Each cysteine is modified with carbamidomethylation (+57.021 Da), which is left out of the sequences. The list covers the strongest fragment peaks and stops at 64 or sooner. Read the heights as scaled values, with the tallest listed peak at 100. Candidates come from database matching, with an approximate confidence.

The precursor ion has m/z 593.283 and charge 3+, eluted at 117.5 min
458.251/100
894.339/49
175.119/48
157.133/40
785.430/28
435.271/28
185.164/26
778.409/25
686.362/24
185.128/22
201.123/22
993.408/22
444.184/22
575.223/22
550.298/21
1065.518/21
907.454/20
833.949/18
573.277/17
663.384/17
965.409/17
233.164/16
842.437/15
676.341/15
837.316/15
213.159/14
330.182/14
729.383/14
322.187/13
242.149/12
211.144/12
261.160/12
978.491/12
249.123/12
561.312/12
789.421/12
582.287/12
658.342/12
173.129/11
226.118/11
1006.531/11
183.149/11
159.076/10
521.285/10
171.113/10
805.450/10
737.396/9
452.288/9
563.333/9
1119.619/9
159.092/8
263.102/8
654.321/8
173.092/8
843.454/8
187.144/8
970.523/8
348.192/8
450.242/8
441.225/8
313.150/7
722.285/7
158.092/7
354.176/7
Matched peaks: y1+ +R = 175.119, y3+ +PW = 458.251, y4+ +D = 573.277, y5+ +L = 686.362, y6+ +V = 785.430, b4+ = 444.184, b5+ +M = 575.223, b7+ +FD = 837.316, b8+ +G = 894.339, b9+ +V = 993.408, y1-NH3+ = 158.092, y3-NH3+ = 441.225, a9+ = 965.409, immonium W = 159.092
Proposed peptides:
* RGDDMFDGVVLDPWR (prob. 99%)
Modified residues: none; Elemental formula: C78H116N22O24S; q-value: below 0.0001; Stretches of unproven order: R1-D4, F6-D7, P13-W14
Probably co-isolated: ALADAGTISAEDLDLFR, charge 3, m/z 593.30; its peaks: b2+ = 185.128, y2+ = 322.187, y3+ = 435.271, y4+ = 550.298, y5+ = 663.384, y6+ = 778.409, y7+ = 907.454, y8+ = 978.491, y9+ = 1065.518

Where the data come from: Organisms in this study: Alteromonas macleodii and Ruegeria pomeroyi DSS-3. Experimental condition: strain: DSS-3; material: cells; medium: glucose + acetate. Peptides were generated by digestion with trypsin. The mass spectrometer used for acquisition was Orbitrap Fusion.